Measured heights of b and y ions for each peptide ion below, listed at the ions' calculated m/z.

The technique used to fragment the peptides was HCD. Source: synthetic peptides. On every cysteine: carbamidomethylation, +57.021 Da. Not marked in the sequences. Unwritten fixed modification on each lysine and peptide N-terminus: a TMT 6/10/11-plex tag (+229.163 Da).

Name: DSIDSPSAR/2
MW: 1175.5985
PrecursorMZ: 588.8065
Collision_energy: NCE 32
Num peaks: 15
175.119 150 y1
246.156 20 y2
345.197 110 b1
430.241 50 y4
432.229 60 b2
517.273 989 y5
545.313 60 b3
632.300 50 y6
660.340 999 b4
745.384 30 y7
747.372 250 b5
832.416 200 y8
844.425 10 b6
931.457 120 b7
1002.494 100 b8

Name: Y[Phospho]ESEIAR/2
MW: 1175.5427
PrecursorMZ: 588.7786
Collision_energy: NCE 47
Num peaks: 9
175.119 999 y1
246.156 80 y2
359.240 90 y3
473.200 80 b1
575.315 60 y5
602.242 80 b2
689.274 90 b3
704.357 30 y6
818.317 160 b4

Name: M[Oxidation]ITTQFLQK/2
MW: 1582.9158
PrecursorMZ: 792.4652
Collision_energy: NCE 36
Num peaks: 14
376.276 999 y1
377.206 250 b1
490.290 60 b2
504.334 380 y2
591.337 90 b3
617.418 250 y3
692.385 50 b4
764.487 270 y4
820.444 80 b5
892.545 210 y5
967.512 50 b6
993.593 300 y6
1094.641 300 y7
1207.725 210 y8

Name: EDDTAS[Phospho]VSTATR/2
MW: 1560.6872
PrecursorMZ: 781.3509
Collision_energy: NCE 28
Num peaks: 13
175.119 330 y1
276.167 110 y2
347.204 180 y3
359.213 220 b1
448.251 170 y4
474.240 509 b2
535.283 340 y5
589.267 999 b3
634.352 350 y6
690.314 110 b4
761.352 140 b5
973.435 110 y9
1088.462 70 y10

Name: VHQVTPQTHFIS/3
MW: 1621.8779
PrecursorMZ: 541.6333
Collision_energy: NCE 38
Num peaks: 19
110.071 579 H immonium
219.134 40 y2
233.652 140 b2²⁺
297.682 999 b3²⁺
329.239 280 b1
347.216 200 b4²⁺
397.740 180 b5²⁺
446.266 40 b6²⁺
466.298 969 b2
503.261 60 y4
510.295 110 b7²⁺
560.819 80 b8²⁺
594.356 300 b3
604.309 30 y5
629.349 30 b9²⁺
693.424 120 b4
794.472 240 b5
829.420 90 y7
930.468 30 y8

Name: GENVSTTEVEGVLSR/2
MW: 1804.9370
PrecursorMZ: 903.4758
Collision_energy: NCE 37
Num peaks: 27
175.119 619 y1
262.151 150 y2
287.192 270 b1
375.235 140 y3
416.234 589 b2
474.303 80 y4
530.277 849 b3
531.325 999 y5
629.346 579 b4
660.367 130 y6
716.378 360 b5
759.436 420 y7
817.425 280 b6
888.479 170 y8
918.473 220 b7
989.526 160 y9
1047.516 659 b8
1090.574 200 y10
1146.584 230 b9
1177.606 529 y11
1275.627 230 b10
1276.674 240 y12
1332.648 270 b11
1390.717 240 y13
1431.716 120 b12
1519.760 70 y14
1544.801 30 b13

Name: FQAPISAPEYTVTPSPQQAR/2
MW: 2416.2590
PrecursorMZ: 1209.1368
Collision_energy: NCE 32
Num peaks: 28
175.119 100 y1
246.156 20 y2
377.239 310 b1
505.297 709 b2
576.334 999 b3
599.326 100 y5
673.387 60 b4
686.358 20 y6
737.370 20 y13²⁺
783.411 320 y7
786.471 230 b5
873.503 280 b6
884.458 160 y8
921.473 20 y17²⁺
944.540 420 b7
983.527 60 y9
1084.575 80 y10
1170.636 50 b9
1247.638 70 y11
1333.699 30 b10
1434.747 30 b11
1473.733 250 y13
1533.815 30 b12
1544.770 50 y14
1631.802 70 y15
1634.863 50 b13
1841.939 110 y17
1912.976 30 y18